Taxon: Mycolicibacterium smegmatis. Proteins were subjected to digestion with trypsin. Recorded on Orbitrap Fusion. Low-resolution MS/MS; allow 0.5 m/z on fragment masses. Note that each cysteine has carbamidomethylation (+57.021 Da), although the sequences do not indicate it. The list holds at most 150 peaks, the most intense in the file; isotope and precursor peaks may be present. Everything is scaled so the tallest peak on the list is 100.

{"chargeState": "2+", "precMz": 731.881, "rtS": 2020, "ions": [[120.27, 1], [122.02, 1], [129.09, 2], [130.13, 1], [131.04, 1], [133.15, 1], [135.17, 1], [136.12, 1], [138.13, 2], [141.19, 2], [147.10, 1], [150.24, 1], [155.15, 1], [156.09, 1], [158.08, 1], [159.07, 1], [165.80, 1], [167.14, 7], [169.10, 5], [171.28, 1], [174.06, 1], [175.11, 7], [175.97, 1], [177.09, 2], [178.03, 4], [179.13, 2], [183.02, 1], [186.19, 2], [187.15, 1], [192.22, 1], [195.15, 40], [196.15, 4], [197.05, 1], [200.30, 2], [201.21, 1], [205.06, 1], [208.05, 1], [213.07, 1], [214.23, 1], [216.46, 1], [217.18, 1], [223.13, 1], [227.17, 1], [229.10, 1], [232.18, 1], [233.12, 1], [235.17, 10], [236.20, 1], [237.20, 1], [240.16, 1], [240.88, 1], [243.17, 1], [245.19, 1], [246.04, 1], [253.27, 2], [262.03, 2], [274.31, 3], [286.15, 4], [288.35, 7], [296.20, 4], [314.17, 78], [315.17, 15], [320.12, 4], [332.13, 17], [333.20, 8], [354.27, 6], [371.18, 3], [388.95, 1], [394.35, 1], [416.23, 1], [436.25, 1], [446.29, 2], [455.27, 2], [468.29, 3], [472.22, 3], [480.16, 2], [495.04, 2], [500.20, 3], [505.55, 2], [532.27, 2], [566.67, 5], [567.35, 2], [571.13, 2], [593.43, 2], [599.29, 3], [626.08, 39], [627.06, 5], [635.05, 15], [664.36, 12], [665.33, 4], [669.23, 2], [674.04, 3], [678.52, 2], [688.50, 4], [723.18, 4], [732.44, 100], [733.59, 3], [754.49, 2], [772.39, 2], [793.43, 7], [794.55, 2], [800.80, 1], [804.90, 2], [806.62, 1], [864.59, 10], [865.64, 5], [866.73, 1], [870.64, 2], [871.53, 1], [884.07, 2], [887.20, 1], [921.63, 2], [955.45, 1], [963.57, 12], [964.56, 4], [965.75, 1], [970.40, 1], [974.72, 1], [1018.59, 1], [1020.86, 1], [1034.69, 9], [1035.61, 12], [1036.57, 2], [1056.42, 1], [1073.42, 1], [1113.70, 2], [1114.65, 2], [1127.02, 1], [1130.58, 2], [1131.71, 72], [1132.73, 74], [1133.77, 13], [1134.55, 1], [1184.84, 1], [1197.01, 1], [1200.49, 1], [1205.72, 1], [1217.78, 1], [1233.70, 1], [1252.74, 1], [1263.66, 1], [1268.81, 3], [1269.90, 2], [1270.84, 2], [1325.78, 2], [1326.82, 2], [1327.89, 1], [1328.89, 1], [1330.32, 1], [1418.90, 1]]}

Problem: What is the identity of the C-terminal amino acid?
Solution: Arginine, written R.

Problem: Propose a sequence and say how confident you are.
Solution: HGHPAVAEAFLASR
Estimated confidence: 0.99

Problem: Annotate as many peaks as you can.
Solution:
| m/z | ion |
|---|---|
| 167.14 | a2 |
| 175.11 | y1 |
| 177.09 | b2-H2O |
| 195.15 | b2 |
| 262.03 | y2 |
| 314.17 | b3-H2O |
| 332.13 | b3 |
| 333.20 | y3 |
| 446.29 | y4 |
| 472.22 | a5 |
| 500.20 | b5 |
| 593.43 | y5 |
| 599.29 | b6 |
| 626.08 | y12-H2O++ |
| 635.05 | y12++ |
| 664.36 | y6 |
| 665.33 | y6 iso1 |
| 793.43 | y7 |
| 794.55 | y7 iso1 |
| 864.59 | y8 |
| 865.64 | y8 iso1 |
| 963.57 | y9 |
| 964.56 | y9 iso1 |
| 1034.69 | y10 |
| 1113.70 | y11-H2O |
| 1114.65 | y11-NH3 |
| 1130.58 | b11 |
| 1131.71 | y11 |
| 1268.81 | y12 |
| 1269.90 | y12 iso1 |
| 1325.78 | y13 |

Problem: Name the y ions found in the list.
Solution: y1, y2, y3, y4, y5, y6, y7, y8, y9, y10, y11, y12 and y13.

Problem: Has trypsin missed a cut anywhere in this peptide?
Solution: It has none.

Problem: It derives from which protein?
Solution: Acyl-CoA dehydrogenase (MSMEG_1387, A0QS85), residues 509 to 522.